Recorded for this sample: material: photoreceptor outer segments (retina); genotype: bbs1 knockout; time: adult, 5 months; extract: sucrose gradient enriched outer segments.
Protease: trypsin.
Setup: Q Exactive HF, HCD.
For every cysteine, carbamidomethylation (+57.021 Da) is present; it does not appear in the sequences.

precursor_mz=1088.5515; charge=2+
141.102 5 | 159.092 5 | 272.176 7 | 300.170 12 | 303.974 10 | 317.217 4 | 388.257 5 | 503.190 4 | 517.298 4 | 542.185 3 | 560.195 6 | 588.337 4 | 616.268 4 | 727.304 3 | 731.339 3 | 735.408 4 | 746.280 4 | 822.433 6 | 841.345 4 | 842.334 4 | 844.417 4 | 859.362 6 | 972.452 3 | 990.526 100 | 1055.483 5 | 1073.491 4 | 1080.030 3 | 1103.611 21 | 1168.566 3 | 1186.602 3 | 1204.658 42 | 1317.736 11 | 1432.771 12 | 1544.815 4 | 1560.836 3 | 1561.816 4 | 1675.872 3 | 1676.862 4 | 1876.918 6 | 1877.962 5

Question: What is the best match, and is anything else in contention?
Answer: IWSNDQDITLPASFAEAGLK [high]

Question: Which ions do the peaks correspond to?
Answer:
- y10, 990.526
- y12, 1204.658
- y11, 1103.611
- b2, 300.170
- y14, 1432.771
- y13, 1317.736
- a2, 272.176
- y8, 822.433
- b7, 859.362
- y18, 1876.918
- W immonium, 159.092
- b9-H2O, 1055.483
- y4, 388.257
- y16 13C, 1676.862
- y3, 317.217
- y5, 517.298
- int. WSND, 503.190
- b5, 616.268
- y7, 735.408
- b7-NH3, 842.334
- y6, 588.337
- b7-H2O, 841.345
- b9, 1073.491
- p-NH3++, 1080.030
- y15, 1560.836
- y16, 1675.872
- b8, 972.452
- b6-NH3, 727.304
- b10-H2O, 1168.566

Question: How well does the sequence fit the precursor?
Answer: The m/z calculates to 1088.5497, so the error is +1.7 ppm.